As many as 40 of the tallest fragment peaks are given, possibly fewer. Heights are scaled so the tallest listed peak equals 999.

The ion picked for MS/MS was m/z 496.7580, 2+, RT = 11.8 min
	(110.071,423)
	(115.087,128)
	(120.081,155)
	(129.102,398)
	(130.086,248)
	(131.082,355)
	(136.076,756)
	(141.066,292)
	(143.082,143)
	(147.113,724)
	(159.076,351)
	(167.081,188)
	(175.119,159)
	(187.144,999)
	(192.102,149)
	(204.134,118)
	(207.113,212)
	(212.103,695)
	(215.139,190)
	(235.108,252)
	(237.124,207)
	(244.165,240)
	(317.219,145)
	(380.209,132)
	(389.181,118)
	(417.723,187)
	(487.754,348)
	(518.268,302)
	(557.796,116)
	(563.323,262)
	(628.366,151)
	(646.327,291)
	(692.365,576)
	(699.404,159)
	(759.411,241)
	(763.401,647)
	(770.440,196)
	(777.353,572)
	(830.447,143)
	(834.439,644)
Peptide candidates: {"GTAAEM[+15.9949]VAVK": "99%"}
Formula: C41H73N11O15S; Bond coverage: 6 of 9; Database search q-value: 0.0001; Protein: Sec1 family domain-containing protein 1 (SCFD1, Q8WVM8); Position in protein: 215-224; Organism: Homo sapiens; Residues whose order the peaks leave open: G1-T2, M6-V7, A8-V9
Interpreted peaks: int AA-CO (115.087), y1-H2O (129.102), y1-NH3 (130.086), a2 (131.082), b2-H2O (141.066), int AA (143.082), y1 (147.113), b2 (159.076), b3-H2O (212.103), y3 (317.219), y8++ (417.723), precursor-H2O++ (487.754), y5 (563.323), y6-CH4SO (628.366), y6 (692.365), y7-CH4SO (699.404), y7 (763.401), y8-CH4SO (770.440), y8 (834.439)

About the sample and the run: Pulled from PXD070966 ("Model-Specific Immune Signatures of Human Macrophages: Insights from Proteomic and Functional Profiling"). Organism of origin: Homo sapiens. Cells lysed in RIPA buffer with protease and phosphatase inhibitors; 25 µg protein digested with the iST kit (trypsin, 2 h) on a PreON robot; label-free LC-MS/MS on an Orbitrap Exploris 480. Experimental condition: material: PBMC-derived macrophages; treatment: untreated; time: 48 h; medium: RPMI-1640 with 5% human serum and M-CSF. Proteins were proteolysed with trypsin. Fragment spectra were generated by HCD and measured on Orbitrap Exploris 480.